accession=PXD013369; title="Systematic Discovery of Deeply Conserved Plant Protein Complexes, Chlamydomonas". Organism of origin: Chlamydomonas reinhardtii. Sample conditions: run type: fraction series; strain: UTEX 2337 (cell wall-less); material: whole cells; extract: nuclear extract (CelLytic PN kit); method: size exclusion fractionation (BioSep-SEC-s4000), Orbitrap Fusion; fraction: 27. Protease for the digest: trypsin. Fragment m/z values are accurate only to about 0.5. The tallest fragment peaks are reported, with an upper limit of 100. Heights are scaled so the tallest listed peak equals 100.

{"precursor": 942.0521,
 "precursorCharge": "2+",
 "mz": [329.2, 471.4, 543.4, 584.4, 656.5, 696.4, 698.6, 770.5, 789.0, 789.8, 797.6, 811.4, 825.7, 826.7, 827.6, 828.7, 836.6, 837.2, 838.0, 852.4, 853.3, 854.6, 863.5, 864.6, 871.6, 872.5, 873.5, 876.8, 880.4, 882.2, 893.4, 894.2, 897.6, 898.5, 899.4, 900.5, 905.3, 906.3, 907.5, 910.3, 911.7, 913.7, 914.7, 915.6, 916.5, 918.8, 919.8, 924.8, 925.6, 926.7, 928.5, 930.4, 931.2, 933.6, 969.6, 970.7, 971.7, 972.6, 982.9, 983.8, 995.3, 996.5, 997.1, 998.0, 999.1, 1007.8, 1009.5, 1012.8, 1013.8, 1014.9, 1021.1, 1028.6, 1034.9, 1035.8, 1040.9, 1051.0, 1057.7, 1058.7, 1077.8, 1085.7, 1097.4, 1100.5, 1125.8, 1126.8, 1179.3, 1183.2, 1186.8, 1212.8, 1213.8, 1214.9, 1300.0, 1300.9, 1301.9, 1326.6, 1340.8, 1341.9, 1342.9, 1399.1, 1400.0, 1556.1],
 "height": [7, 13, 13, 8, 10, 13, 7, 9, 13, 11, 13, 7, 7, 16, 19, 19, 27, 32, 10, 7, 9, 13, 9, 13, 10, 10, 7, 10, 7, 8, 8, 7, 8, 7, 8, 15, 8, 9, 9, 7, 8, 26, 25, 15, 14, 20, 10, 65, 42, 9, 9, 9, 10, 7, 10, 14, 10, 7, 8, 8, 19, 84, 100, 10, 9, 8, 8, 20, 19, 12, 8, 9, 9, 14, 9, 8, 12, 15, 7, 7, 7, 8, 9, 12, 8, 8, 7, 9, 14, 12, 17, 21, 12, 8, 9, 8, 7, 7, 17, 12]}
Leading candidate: AGKDIVSSLVSGLLTIGPR
Est. probability: 0.99
Modified residues: none
Molecular formula: C83H147N23O26
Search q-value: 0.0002
Residues whose order the peaks leave open: A1-I5, G12-L13, T15-I16, G17-R19
Peak assignments: y3 +GPR at 329.2, y5 +TI at 543.4, y6 +L at 656.5, y8 +GL at 826.7, y9 +S at 913.7, y10 +V at 1012.8, y11 +L at 1125.8, y12 +S at 1212.8, y13 +S at 1300.0, y14 +V at 1399.1, b6 at 584.4, b9 +SSL at 871.6, b10 +V at 970.7, b11 +S at 1057.7, b14 +GLL at 1340.8, y18-H2O++ at 897.6, b9-NH3 at 854.6, b10 M+1 at 971.7, b14 M+1 at 1341.9